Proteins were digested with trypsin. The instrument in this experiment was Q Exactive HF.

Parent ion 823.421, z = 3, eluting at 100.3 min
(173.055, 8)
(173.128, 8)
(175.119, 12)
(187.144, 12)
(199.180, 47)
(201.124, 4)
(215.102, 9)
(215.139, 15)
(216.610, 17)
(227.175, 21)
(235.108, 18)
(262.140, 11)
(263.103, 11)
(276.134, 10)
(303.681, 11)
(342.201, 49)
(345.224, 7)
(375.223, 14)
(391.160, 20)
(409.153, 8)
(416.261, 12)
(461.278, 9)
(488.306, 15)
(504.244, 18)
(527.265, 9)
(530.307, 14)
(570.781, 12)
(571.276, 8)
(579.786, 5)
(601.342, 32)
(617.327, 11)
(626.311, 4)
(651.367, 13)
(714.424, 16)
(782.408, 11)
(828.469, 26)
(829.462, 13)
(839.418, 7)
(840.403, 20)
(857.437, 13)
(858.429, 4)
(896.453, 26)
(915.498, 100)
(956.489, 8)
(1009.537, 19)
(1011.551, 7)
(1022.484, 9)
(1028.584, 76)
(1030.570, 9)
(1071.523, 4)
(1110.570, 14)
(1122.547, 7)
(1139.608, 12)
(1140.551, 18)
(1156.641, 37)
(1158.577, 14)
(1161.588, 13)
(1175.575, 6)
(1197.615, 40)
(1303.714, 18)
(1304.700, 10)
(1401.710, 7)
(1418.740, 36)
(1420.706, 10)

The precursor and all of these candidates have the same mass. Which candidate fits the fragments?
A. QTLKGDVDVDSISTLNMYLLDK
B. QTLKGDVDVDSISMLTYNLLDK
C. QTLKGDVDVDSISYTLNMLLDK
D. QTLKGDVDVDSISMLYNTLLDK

Choice A, QTLKGDVDVDSISTLNMYLLDK.

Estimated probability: 99%
Fragment ions: y2 (262.140), y3 (375.223), internal NMY (409.153), y4 (488.306), b10-H2O(2+) (527.265), b11-H2O(2+) (570.781), b11-NH3(2+) (571.276), b11(2+) (579.786), b6-NH3 (626.311), y5 (651.367), y6 (782.408), b8-H2O (839.418), b8-NH3 (840.403), b8 (857.437), y7 (896.453), b9 (956.489), y8 (1009.537), b10 (1071.523), y9 (1110.570), b11-H2O (1140.551), b11 (1158.577), b21(2+) (1161.588), y10 (1197.615)
Apparently also in the isolation window: LIDFQLSNLANAGIR, 2+, precursor 822.96. Ions: y1 (175.119), b2 (227.175), b3 (342.201), y3 (345.224), y4 (416.261), y5 (530.307), y6 (601.342), b5 (617.327), y7 (714.424), y8 (828.469), y9 (915.498), y10 (1028.584), y11 (1156.641), y12 (1303.714), y13 (1418.740)